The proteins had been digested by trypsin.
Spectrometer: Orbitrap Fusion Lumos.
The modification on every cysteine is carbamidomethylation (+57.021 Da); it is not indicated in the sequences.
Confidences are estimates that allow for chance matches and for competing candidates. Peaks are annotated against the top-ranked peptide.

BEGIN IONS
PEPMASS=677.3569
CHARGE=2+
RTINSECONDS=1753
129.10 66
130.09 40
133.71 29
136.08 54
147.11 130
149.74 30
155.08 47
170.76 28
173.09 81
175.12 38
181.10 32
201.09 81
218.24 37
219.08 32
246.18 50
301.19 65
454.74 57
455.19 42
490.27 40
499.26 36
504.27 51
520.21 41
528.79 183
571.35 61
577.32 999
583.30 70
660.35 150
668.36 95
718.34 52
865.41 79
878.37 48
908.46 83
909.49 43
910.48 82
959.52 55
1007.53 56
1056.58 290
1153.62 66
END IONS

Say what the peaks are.
mz,ion
577.32,y10++
1056.58,y9
528.79,y9++
147.11,y1
668.36,precursor-H2O++
173.09,a2
201.09,b2
129.10,y1-H2O
1153.62,y10
571.35,y5
959.52,y8
246.18,y2
455.19,int PPME
130.09,y1-NH3

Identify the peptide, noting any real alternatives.
EAPPMEKPEVVK
Probability correct: 0.99

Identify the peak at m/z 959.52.
m/z 959.52: y8, the last 8 residues (MEKPEVVK), charge 1+.

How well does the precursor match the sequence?
That is an error of -1.3 ppm, since the calculated m/z is 677.3578.

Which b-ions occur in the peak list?
b2.

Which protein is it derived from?
Small ribosomal subunit protein uS19 (RPS15, P62841), residues 66 to 77.